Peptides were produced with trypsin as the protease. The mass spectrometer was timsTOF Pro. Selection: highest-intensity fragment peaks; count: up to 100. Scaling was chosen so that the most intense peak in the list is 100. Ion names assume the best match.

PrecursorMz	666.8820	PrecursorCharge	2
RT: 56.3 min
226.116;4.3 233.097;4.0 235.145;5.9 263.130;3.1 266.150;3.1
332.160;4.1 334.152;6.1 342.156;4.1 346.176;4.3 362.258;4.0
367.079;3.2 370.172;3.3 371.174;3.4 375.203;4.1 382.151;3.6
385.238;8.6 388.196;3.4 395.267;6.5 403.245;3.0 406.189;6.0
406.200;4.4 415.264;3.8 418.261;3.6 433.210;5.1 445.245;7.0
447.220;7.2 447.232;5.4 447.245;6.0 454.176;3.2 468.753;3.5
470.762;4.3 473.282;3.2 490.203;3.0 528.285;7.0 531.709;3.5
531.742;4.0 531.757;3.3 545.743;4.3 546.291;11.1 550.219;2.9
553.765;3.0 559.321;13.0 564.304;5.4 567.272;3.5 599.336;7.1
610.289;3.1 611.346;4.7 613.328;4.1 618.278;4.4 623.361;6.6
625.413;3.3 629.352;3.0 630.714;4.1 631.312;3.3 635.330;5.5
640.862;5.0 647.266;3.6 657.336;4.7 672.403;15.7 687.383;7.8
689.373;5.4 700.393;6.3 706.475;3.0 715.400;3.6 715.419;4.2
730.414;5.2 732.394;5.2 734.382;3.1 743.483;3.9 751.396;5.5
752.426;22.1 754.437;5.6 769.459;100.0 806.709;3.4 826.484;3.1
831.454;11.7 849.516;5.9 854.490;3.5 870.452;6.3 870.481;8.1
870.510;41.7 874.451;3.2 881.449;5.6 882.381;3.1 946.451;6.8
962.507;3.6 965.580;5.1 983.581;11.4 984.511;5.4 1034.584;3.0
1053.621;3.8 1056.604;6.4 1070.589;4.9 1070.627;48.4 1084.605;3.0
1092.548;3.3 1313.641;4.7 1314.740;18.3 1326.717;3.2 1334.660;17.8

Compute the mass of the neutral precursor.
Mass (neutral) 1331.749 Da, computed as (m/z − 1.00728) × 2.

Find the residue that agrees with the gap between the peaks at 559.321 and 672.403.
The gap equals 113.082 and corresponds to leucine or isoleucine (L/I), which has a residue mass of 113.084.

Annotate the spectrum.
375.203 is y3 +NNK | 559.321 is y5 +LA | 672.403 is y6 +L | 769.459 is y7 +P | 385.238 is y7++ | 870.510 is y8 +T | 983.581 is y9 +L | 1070.627 is y10 +S | 564.304 is b5 | 752.426 is y7-NH3 | 965.580 is y9-H2O | 332.160 is b3-H2O | 445.245 is b4-H2O | 546.291 is b5-H2O | 235.145 is a2 | 395.267 is int PLLA

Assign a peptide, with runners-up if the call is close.
#1 VYSLTPLLANNK (99%)

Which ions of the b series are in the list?
b5.

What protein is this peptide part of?
Arrestin C-terminal-like domain-containing protein (EDS130_LOCUS15159, A0A814HAB4, Adineta ricciae), residues 331 to 342 (other genes whose proteins hold it: 13).

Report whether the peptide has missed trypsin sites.
Zero.